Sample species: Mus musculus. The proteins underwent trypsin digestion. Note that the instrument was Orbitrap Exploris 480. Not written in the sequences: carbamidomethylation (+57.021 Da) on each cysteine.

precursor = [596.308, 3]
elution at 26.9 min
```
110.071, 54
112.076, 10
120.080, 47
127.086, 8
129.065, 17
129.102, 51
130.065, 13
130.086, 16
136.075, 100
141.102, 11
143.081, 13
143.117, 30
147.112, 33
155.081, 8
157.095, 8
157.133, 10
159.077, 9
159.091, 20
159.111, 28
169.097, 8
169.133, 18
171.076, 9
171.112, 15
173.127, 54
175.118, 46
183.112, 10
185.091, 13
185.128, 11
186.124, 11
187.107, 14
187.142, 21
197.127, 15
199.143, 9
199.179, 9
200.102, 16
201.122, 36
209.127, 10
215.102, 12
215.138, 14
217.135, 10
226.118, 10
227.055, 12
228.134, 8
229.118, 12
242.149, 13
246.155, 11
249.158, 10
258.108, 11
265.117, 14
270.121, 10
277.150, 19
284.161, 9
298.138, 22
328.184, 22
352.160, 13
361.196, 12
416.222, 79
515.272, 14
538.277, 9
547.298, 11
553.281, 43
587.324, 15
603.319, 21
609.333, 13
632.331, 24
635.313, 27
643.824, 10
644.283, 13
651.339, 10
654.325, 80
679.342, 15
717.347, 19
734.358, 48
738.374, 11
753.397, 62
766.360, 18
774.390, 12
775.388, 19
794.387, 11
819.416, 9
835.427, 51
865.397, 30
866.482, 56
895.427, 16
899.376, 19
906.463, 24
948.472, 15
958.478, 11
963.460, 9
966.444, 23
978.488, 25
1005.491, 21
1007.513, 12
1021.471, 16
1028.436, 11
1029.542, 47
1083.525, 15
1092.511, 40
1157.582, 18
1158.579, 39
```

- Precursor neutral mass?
  Evaluating 3 × (m/z − 1.00728) gives 1785.902 Da.

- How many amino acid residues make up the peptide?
  Its length is 17 residues.

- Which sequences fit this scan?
  GALSTAQEYLVTHPSGR
Confidence: 0.99
Not ruled out: none close

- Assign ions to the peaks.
  110.07 → immonium H
129.07 → b2
136.08 → immonium Y
175.12 → y1
200.10 → y4-NH3^2+
242.15 → b3
416.22 → y4
515.27 → y9^2+
553.28 → y5
635.31 → y11-NH3^2+
643.82 → y11^2+
654.33 → y6
679.34 → y12^2+
753.40 → y7
866.48 → y8
1029.54 → y9
1158.58 → y10

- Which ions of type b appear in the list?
  b2 and b3.

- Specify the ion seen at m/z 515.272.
  Ion y9^2+ is the peak at m/z 515.272: the last 9 residues (YLVTHPSGR), charge 2+.